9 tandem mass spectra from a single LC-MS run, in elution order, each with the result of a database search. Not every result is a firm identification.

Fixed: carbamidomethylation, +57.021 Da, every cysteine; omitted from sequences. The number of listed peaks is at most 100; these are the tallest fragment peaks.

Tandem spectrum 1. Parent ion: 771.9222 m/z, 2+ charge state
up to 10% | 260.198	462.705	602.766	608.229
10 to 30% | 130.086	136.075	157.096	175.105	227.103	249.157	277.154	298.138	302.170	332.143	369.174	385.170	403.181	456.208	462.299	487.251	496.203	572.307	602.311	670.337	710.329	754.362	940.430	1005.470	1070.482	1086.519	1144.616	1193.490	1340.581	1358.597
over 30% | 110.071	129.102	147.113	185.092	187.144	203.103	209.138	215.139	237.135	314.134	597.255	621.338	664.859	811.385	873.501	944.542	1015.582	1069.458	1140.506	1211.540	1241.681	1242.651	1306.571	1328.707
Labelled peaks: 129.102: y1-H2O; 130.086: y1-NH3; 147.113: y1; 157.096: int SP-CO; 185.092: int SP; 187.144: a2; 215.139: b2; 227.103: int PE; 260.198: y2; 298.138: int PEA; 302.170: b3; 314.134: int SPE; 369.174: int PEAA; 385.170: int SPEA; 462.299: y4; 621.338: y12++; 664.859: y13++; 670.337: b7; 873.501: y8; 944.542: y9; 1015.582: y10; 1144.616: y11; 1241.681: y12; 1328.707: y13
Possible sequences:
1. TISPEAAPDKATTIK, very strong, 99%
Another precursor seems to contribute: TTEAAEETLTDSM[Oxidation]K (2+), giving 203.103: b2; 332.143: b3; 403.181: b4; 597.255: y5; 811.385: y7; 940.430: y8; 1140.506: y10; 1211.540: y11; 1340.581: y12

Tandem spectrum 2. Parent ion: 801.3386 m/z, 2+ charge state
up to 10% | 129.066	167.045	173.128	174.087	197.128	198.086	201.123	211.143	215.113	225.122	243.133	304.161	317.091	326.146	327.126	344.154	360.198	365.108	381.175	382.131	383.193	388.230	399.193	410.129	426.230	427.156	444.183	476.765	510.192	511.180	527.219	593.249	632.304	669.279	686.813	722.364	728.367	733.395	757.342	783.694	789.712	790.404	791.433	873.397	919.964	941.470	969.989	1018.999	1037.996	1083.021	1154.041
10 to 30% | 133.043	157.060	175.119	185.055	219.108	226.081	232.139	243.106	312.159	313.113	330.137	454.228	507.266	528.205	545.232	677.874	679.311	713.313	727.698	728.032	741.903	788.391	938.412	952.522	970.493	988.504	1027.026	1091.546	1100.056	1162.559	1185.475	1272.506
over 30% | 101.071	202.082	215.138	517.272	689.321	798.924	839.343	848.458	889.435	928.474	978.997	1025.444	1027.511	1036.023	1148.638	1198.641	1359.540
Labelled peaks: 101.071: immonium Q; 133.043: immonium C(cam); 175.119: y1; 215.113: y2-NH3; 215.138: a2; 225.122: b2-H2O; 232.139: y2; 243.133: b2; 360.198: y3; 507.266: y4; 679.311: y6; 839.343: y7; 938.412: y8; 1025.444: y9; 1185.475: y10; 1272.506: y11; 1359.540: y12
Possible sequences:
1. EISSCSVCGDFQGR, very strong, 99%
Another precursor seems to contribute: SNQNTCVNQRPLVTVGDEVNR (3+), giving 202.082: b2; 330.137: b3; 388.230: y3; 444.183: b4; 517.272: y4; 545.232: b5; 689.321: y6; 788.391: y7; 889.435: y8; 988.504: y9; 1198.641: y11

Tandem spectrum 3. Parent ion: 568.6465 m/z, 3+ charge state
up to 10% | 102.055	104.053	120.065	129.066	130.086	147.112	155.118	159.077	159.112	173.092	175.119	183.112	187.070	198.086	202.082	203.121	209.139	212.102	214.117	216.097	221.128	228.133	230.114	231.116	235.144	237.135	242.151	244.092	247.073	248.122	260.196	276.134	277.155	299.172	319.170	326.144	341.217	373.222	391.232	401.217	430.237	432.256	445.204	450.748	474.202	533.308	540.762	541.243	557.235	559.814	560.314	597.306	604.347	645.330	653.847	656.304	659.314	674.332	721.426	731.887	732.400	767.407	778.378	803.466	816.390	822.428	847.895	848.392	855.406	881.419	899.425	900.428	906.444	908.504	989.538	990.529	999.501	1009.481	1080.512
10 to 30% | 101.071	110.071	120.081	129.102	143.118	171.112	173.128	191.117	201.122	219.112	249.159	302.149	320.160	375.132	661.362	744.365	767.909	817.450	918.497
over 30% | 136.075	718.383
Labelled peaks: 101.071: immonium Q; 102.055: immonium E; 110.071: immonium H; 143.118: a2; 171.112: b2; 175.119: y1; 242.151: b3; 299.172: b4; 540.762: y10++; 597.306: y11++; 645.330: y12-NH3++; 653.847: y12++; 731.887: y14++; 744.365: y6; 767.407: y15++; 767.909: y15++ isotope; 881.419: y7; 1009.481: y9; 1080.512: y10
Possible sequences:
1. AVAGVLLAGAHPTEQNR, very strong, 99%
Another precursor seems to contribute: FATVGGATLGSR (2+), giving 219.112: b2; 319.170: y3; 320.160: b3; 432.256: y4; 533.308: y5; 661.362: y7; 718.383: y8; 817.450: y9; 918.497: y10; 989.538: y11

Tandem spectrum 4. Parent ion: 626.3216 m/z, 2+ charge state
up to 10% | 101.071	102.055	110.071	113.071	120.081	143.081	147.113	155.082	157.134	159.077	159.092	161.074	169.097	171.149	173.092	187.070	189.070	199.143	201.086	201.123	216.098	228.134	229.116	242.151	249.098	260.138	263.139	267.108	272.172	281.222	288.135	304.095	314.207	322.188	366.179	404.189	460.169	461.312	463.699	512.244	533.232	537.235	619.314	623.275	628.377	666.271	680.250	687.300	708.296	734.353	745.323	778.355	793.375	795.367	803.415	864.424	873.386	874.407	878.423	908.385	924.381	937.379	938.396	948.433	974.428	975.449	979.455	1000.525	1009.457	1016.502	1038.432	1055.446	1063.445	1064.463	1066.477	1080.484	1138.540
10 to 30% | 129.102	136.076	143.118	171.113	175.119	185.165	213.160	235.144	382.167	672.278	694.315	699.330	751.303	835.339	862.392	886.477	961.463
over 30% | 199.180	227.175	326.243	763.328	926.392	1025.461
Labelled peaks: 102.055: immonium E; 129.102: y1-H2O; 136.076: immonium Y; 147.113: y1; 185.165: int LV-CO; 199.180: a2; 213.160: int LV; 227.175: b2; 235.144: int VY-CO; 263.139: int VY; 326.243: b3; 382.167: y6++; 463.699: y7++; 537.235: y4; 666.271: y5; 699.330: y6-CH4SO; 745.323: y6-H2O; 763.328: y6; 862.392: y7-CH4SO; 908.385: y7-H2O; 926.392: y7; 961.463: y8-CH4SO; 1025.461: y8; 1138.540: y9
Possible sequences:
1. LLVYPENM[Oxidation]EK, very strong, 99%
Another precursor seems to contribute: DASDAVAGEDFR (2+), giving 175.119: y1; 187.070: b2; 322.188: y2; 460.169: b5; 623.275: y5; 694.315: y6; 864.424: y8; 1066.477: y10

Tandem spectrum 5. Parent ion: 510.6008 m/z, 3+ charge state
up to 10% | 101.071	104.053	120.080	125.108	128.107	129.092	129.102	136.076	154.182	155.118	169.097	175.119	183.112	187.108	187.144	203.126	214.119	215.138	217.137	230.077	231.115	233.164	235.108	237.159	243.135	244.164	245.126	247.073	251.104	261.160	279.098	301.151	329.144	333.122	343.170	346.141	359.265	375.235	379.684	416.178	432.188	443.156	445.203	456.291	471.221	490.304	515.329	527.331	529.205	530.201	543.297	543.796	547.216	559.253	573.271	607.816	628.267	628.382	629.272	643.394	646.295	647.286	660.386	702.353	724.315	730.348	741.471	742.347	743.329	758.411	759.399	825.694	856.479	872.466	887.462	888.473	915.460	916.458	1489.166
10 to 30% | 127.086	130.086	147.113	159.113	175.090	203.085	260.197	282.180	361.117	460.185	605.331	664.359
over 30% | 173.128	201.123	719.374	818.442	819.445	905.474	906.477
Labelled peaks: 104.053: immonium M; 175.090: a2; 175.119: y1; 203.085: b2; 245.126: y2-NH3; 375.235: y3; 456.291: y4-H2O; 543.297: y9++; 543.796: y9++ isotope; 607.816: y10++; 660.386: y5; 664.359: y11++; 872.466: y7
Possible sequences:
1. AMIEGRPDWVLSR, strong, 90%
Another precursor seems to contribute: LSVNDMVIK (2+), giving 147.113: y1; 201.123: b2; 260.197: y2; 359.265: y3; 490.304: y4; 605.331: y5; 719.374: y6; 818.442: y7; 905.474: y8

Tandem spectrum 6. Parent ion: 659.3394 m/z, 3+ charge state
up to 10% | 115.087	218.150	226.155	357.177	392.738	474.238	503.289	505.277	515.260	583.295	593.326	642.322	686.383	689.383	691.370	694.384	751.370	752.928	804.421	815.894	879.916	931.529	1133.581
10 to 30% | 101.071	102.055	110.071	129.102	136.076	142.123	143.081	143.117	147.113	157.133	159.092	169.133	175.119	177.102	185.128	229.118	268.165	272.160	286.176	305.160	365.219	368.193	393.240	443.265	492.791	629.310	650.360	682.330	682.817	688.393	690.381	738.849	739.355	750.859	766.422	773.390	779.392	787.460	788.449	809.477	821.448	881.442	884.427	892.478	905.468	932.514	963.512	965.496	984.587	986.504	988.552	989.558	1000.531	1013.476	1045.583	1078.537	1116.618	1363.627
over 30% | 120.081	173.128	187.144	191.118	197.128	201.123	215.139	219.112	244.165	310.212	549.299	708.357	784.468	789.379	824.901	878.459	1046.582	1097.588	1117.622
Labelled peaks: 101.071: immonium Q; 120.081: immonium F; 129.102: y1-H2O; 147.113: y1; 159.092: immonium W; 187.144: a2; 197.128: b2-H2O; 215.139: b2; 226.155: y2-H2O; 244.165: y2; 268.165: int TLA-H2O; 286.176: int TLA; 310.212: b3-H2O; 443.265: y4; 686.383: y6; 789.379: y14++; 815.894: y15-H2O++; 824.901: y15++; 881.442: y16++; 986.504: y9; 1133.581: y10; 1363.627: y12
Possible sequences:
1. LTLATIDDFGGWKDAQPK, very strong, 99%
Another precursor seems to contribute: SLAGGFPLAAVTGR (2+), giving 175.119: y1; 201.123: b2; 272.160: b3; 784.468: y8; 931.529: y9; 988.552: y10; 1045.583: y11; 1116.618: y12

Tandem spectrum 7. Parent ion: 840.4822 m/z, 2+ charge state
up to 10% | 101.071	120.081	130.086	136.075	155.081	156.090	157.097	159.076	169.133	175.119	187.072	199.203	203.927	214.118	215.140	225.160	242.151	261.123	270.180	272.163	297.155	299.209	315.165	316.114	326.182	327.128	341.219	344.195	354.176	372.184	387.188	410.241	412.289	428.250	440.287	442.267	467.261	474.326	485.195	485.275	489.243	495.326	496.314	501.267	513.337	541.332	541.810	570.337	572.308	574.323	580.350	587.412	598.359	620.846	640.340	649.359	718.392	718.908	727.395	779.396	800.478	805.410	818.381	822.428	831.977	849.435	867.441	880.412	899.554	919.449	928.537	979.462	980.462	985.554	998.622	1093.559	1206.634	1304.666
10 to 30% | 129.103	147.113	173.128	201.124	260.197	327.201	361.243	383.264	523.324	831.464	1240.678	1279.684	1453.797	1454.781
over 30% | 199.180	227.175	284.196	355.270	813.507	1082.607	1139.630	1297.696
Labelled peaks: 129.103: y1-H2O; 130.086: y1-NH3; 147.113: y1; 155.081: int GP; 157.097: int GV; 159.076: int GT; 199.180: a2; 214.118: int GVG; 215.140: int LT; 227.175: b2; 260.197: y2; 270.180: int IGV; 284.196: b3; 315.165: int GVGT; 327.128: int GPGD; 327.201: int IGVG; 355.270: a4; 361.243: y3; 383.264: b4; 412.289: a5; 440.287: b5; 474.326: y4; 513.337: a6; 523.324: b6-H2O; 541.332: b6; 541.810: y10++; 580.350: b7-H2O; 587.412: y5; 598.359: b7; 620.846: y12++; 640.340: y13-H2O++; 649.359: y13++; 718.392: y15-H2O++; 727.395: y15++; 813.507: y7; 831.464: p-H2O++; 831.977: p-NH3++; 849.435: b10-H2O; 867.441: b10; 928.537: y8; 985.554: y9; 1082.607: y10; 1093.559: b12; 1139.630: y11; 1206.634: b13; 1240.678: y12; 1279.684: y13-H2O; 1297.696: y13; 1453.797: y15
Possible sequences:
1. LIGVGTGPGDPELLTLK, moderate, 65%
2. LIGVGTGPGDPELLTIK, very weak, 35%
I/L variants: identical fragment masses.

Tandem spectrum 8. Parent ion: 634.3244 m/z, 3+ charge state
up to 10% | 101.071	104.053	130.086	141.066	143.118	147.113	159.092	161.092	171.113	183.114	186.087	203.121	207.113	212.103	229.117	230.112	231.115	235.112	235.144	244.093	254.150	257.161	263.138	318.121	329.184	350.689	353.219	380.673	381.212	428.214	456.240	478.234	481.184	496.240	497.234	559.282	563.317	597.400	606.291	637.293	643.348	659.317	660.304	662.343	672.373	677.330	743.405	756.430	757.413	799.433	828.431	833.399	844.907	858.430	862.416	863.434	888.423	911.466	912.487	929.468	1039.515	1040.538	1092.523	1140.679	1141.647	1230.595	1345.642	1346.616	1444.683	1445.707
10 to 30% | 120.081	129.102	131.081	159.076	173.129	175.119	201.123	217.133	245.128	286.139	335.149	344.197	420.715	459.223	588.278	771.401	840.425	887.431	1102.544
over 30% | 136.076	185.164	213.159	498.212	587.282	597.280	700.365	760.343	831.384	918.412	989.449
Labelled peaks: 120.081: immonium F; 131.081: int AS-CO; 136.076: immonium Y; 141.066: int AS-H2O; 159.076: int AS; 175.119: y1; 185.164: a2; 212.103: int ASA-H2O; 213.159: b2; 217.133: int PF-CO; 230.112: int ASA; 235.144: int YV-CO; 244.093: int DGA; 245.128: int PF; 263.138: int YV; 318.121: y2-NH3; 335.149: y2; 380.673: y5++; 481.184: y3-NH3; 498.212: y3; 587.282: int PFVDGA; 597.280: y4; 760.343: y5; 799.433: b8; 831.384: y6; 844.907: y15++; 918.412: y7; 989.449: y8; 1230.595: y11; 1444.683: y13
Possible sequences:
1. IVPFVDGALASAYVYCR, very strong, 99%
Another precursor seems to contribute: MVLDIAGQASALATQGQSAA (3+), giving 161.092: y2; 231.115: b2; 344.197: b3; 459.223: b4; 643.348: b6; 700.365: b7; 828.431: b8

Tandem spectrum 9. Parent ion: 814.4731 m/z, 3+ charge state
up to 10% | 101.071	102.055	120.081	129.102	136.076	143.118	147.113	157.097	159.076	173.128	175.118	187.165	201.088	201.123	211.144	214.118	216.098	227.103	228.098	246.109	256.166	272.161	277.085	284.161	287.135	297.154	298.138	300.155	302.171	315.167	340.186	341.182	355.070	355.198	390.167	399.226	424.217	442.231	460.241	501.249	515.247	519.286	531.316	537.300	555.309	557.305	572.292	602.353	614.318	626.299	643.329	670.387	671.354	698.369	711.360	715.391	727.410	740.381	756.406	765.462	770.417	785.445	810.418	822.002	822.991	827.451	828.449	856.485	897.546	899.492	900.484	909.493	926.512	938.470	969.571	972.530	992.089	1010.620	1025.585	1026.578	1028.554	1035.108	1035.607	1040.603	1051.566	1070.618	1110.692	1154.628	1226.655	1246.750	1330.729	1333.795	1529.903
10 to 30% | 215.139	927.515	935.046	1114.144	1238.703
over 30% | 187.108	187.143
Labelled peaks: 102.055: immonium E; 129.102: y1-H2O; 147.113: y1; 187.143: a2; 214.118: int AAA; 215.139: b2; 228.098: int SAS-H2O; 246.109: int SAS; 272.161: int ISA; 284.161: b3-H2O; 302.171: b3; 340.186: int LPE; 355.198: b4-H2O; 442.231: b5-H2O; 460.241: b5; 531.316: y5; 555.309: b6-H2O; 602.353: y6; 670.387: b7; 765.462: y15++; 822.002: y16++; 897.546: y9; 935.046: y18++; 1010.620: y10; 1026.578: y20-NH3++; 1035.108: y20++; 1035.607: y20++ isotope; 1070.618: y21++; 1114.144: y22++; 1246.750: y12; 1333.795: y13; 1529.903: y15
Possible sequences:
1. TISASLPELPVSHVLPVVAAALEK, very strong, 99%
Another precursor seems to contribute: GVVNMAALAVVEASQPA (2+), giving 157.097: b2; 187.108: y2; 256.166: b3; 315.167: y3; 501.249: b5; 572.292: b6; 643.329: b7; 756.406: b8; 827.451: b9; 926.512: b10; 1025.585: b11; 1154.628: b12

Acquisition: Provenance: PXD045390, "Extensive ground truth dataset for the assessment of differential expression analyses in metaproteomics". A ground-truth metaproteomics dataset built to benchmark statistical methods for differential protein abundance. Six microbes were grown in biological quadruplicate under one or two conditions (temperature, light, medium, or closely related strains) and their peptides were mixed at defined ratios into three background matrices (mouse feces, sterile corn root, gnotobiotic mouse feces), giving 13 mixes of different complexity in quadruplicate; pure cultures were also measured. Proteins were cut into peptides with trypsin. These are HCD spectra acquired on Orbitrap Exploris 480.